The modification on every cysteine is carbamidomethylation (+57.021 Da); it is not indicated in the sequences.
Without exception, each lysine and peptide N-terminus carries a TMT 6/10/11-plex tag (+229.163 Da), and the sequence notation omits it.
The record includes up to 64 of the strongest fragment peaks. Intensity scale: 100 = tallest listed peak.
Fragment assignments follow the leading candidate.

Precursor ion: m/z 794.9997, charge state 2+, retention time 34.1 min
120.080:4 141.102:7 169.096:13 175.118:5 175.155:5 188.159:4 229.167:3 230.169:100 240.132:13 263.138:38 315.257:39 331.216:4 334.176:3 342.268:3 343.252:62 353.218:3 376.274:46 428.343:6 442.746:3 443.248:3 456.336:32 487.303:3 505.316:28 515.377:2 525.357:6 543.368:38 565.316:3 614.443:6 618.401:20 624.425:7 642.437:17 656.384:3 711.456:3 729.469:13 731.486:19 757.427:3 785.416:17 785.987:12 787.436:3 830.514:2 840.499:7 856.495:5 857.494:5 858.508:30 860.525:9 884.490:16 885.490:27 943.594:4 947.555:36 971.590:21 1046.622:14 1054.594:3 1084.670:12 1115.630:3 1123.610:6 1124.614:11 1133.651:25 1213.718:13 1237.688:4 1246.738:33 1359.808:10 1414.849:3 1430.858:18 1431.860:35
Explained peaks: y1 at 376.274, y2 at 505.316, y3 at 618.401, y4 at 731.486, y5 at 860.525, y6 at 947.555, y7 at 1046.622, y8 at 1133.651, y9 at 1246.738, b1 at 343.252, b2 at 456.336, b3 at 543.368, b4 at 642.437, b5 at 729.469, b6 at 858.508, b7 at 971.590, b8 at 1084.670, b9 at 1213.718, y2-H2O at 487.303, b3-H2O at 525.357, b4-H2O at 624.425, b5-H2O at 711.456, b6-H2O at 840.499, a1 at 315.257, a2 at 428.343, a3 at 515.377, a4 at 614.443, a6 at 830.514, a7 at 943.594, prec-H2O²⁺ at 785.987, int SELL at 443.248, cleaved tag at 230.169
What it could be:
  ILSVSELLEK, probability 99%
PTMs: only the fixed ones
Molecular formula: C67[13C]8H131N13[15N]2O21
Mass error: -0.3 ppm
Share of listed intensity explained: 70%
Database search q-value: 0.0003

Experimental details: Taxon: Gallus gallus. Conditions of this sample: strain: specific-pathogen-free chicken; material: bursa of Fabricius; fraction: 8. Protease used: trypsin. MS/MS on Q Exactive Plus, fragmentation by HCD.